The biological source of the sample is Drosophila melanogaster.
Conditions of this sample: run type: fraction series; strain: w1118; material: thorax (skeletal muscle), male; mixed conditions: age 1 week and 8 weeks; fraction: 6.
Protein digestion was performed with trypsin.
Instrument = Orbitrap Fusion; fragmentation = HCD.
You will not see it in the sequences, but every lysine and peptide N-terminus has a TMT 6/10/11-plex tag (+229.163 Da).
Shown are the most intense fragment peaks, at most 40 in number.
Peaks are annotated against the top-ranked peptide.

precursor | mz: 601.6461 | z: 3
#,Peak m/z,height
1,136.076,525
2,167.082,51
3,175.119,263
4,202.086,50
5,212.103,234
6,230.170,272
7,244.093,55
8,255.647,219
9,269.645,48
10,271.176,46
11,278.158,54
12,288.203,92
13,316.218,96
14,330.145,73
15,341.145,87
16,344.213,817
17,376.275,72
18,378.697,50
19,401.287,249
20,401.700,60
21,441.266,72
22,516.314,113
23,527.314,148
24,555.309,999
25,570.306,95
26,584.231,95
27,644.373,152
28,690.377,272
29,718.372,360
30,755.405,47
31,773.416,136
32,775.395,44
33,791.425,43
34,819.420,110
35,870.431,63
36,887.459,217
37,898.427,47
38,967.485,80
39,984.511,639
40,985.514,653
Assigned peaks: 175.119 is y1 +R | 288.203 is y2 +L | 401.287 is y3 +I | 516.314 is y4 +D | 644.373 is y5 +Q | 773.416 is y6 +E | 887.459 is y7 +N | 984.511 is y8 +P | 344.213 is b1 +N | 441.266 is b2 +P | 555.309 is b3 +N | 718.372 is b4 +Y | 819.420 is b5 +T | 271.176 is y2-NH3 | 755.405 is y6-H2O | 378.697 is y6-NH3++ | 870.431 is y7-NH3 | 967.485 is y8-NH3 | 316.218 is a1 | 527.314 is a3 | 690.377 is a4 | 791.425 is a5 | 212.103 is internal PN | 244.093 is internal NE | 341.145 is internal PNE | 584.231 is internal PNEQD | 136.076 is imm. Y | 230.170 is whole tag | 985.514 is y8 isotope
Ranked matches: {"NPNYTPNEQDILR": 0.99}
PTMs: only the fixed ones | Elemental formula: C75[13C]4H124N21[15N]O26 | Precursor error: +0.2 ppm | Share of listed intensity explained: 90% | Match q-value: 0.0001 | Protein: G protein alpha s subunit (Galphas, P20354) | Position in protein: 175-187